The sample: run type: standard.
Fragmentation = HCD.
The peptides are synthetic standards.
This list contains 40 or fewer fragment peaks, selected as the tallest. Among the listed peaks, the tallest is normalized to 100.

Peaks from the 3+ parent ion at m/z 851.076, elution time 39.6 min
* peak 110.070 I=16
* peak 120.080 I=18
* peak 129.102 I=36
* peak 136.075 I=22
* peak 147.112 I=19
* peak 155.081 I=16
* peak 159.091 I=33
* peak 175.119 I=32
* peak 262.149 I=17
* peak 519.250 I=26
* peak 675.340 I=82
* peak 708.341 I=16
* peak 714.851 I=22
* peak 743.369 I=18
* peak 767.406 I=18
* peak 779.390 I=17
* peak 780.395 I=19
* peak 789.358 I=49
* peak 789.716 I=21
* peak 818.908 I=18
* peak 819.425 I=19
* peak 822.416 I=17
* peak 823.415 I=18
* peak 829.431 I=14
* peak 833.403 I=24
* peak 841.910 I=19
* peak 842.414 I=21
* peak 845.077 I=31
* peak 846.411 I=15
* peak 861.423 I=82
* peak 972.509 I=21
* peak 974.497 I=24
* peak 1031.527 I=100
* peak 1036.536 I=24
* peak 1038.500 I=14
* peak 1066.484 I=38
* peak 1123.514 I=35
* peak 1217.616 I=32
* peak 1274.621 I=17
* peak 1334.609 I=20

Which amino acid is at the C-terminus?
Arginine, written R.

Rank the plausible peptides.
* RPPGNGEAASEGPGGWGLWGVQESR 99%

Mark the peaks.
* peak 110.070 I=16 none
* peak 120.080 I=18 none
* peak 129.102 I=36 none
* peak 136.075 I=22 none
* peak 147.112 I=19 none
* peak 155.081 I=16 int PG
* peak 159.091 I=33 imm(W)
* peak 175.119 I=32 y1
* peak 262.149 I=17 y2
* peak 519.250 I=26 y4
* peak 675.340 I=82 y6
* peak 708.341 I=16 b7
* peak 714.851 I=22 y13++
* peak 743.369 I=18 y14++
* peak 767.406 I=18 none
* peak 779.390 I=17 b8
* peak 780.395 I=19 none
* peak 789.358 I=49 b17++
* peak 789.716 I=21 none
* peak 818.908 I=18 none
* peak 819.425 I=19 none
* peak 822.416 I=17 none
* peak 823.415 I=18 none
* peak 829.431 I=14 none
* peak 833.403 I=24 b9-NH3
* peak 841.910 I=19 none
* peak 842.414 I=21 y16-H2O++
* peak 845.077 I=31 precursor-H2O+++
* peak 846.411 I=15 none
* peak 861.423 I=82 y7
* peak 972.509 I=21 none
* peak 974.497 I=24 y8
* peak 1031.527 I=100 y9
* peak 1036.536 I=24 none
* peak 1038.500 I=14 a11
* peak 1066.484 I=38 b11
* peak 1123.514 I=35 b12
* peak 1217.616 I=32 y10
* peak 1274.621 I=17 y11
* peak 1334.609 I=20 b15

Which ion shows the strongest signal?
The ion observed at m/z 1031.527 is y9. It represents the last 9 residues (GLWGVQESR), charge 1+.

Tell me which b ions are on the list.
b7, b8, b11, b12, b15 and b17.

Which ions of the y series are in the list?
y1, y2, y4, y6, y7, y8, y9, y10, y11, y13 and y14.